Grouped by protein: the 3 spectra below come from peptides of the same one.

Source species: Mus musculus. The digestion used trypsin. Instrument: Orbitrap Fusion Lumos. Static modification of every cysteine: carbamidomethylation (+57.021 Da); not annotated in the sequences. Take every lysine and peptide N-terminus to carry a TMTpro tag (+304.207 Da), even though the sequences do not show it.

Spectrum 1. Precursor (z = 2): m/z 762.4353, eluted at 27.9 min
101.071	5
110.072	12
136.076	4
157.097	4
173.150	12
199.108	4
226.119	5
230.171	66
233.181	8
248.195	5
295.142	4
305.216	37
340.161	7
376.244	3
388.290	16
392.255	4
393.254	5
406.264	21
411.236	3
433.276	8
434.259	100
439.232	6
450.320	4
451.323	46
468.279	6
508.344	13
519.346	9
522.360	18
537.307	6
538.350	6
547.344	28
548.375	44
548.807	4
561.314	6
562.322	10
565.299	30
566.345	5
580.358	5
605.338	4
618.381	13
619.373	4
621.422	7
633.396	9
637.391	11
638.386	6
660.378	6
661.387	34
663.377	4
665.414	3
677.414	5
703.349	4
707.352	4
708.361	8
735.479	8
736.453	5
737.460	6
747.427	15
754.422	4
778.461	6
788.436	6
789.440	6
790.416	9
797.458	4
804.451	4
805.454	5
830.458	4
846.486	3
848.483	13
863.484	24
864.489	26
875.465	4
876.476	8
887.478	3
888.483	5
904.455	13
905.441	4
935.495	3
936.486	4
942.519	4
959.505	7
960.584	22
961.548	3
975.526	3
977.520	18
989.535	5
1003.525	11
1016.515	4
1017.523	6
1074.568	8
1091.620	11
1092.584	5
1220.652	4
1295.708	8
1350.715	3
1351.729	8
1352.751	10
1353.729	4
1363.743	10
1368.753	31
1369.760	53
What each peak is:
305.216 whole tag
406.264 a1+
434.259 b1+
451.323 y1+
508.344 y2+
519.346 a2+
547.344 b2+
619.373 y3-H2O+
633.396 a3+
637.391 y3+
661.387 b3+
863.484 y5+
864.489 y5+ M+1
887.478 b5+
977.520 y6+
What it could be:
1. ELNPEEGK [99%]

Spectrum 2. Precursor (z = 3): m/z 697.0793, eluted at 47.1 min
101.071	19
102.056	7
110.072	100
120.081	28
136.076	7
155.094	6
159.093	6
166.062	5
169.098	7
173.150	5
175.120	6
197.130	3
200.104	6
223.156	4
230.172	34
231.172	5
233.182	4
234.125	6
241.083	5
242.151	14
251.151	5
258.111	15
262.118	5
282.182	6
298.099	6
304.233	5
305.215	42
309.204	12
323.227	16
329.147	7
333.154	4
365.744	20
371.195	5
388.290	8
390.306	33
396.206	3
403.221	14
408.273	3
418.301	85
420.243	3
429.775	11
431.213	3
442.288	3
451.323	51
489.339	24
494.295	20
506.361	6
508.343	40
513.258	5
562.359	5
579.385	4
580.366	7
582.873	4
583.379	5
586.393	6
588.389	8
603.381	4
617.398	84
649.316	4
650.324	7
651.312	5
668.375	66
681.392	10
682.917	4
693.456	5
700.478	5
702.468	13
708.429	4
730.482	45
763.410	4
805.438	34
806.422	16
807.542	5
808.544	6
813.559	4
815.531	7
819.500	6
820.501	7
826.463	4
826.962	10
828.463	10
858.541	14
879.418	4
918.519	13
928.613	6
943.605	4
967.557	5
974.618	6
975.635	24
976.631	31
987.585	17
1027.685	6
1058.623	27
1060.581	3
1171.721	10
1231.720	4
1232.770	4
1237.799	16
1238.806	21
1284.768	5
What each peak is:
101.071 Q immonium
102.056 E immonium
110.072 H immonium
200.104 internal-AQ
223.156 internal-LH-CO
242.151 internal-QL
251.151 internal-LH
258.111 internal-QE
298.099 internal-HC
305.215 whole tag
329.147 internal-QEA
371.195 internal-LQE
390.306 a1+
403.221 y4++
418.301 b1+
451.323 y1+
489.339 b2+
508.343 y2+
617.398 b3+
668.375 y3+
730.482 b4+
805.438 y4+
858.541 b5+
918.519 y5+
987.585 b6+
1058.623 b7+
What it could be:
1. IAQLQEALLHCGK [99%]

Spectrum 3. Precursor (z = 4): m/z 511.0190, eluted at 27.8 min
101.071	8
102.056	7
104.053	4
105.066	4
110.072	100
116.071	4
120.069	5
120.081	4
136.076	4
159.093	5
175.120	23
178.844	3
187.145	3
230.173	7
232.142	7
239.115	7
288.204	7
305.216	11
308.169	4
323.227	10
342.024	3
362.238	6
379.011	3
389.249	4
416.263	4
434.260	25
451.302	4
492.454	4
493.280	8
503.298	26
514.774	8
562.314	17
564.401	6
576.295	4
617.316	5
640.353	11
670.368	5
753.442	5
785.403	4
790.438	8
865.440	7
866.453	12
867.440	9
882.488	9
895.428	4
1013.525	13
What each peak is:
101.071 Q immonium
102.056 E immonium
104.053 M immonium
110.072 H immonium
175.120 y1+
239.115 internal-TH
288.204 y2+
305.216 whole tag
416.263 y3+
434.260 b1+
503.298 y4+
514.774 b6++
562.314 b2+
617.316 y10-H2O++
640.353 y5+
753.442 y6+
790.438 b4+
882.488 y7+
1013.525 y8+
What it could be:
1. EQLDTHMELHSQLR [99%]

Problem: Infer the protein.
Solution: Microtubule-actin cross-linking factor 1, isoforms 6/7 (Macf1, Q69ZZ9).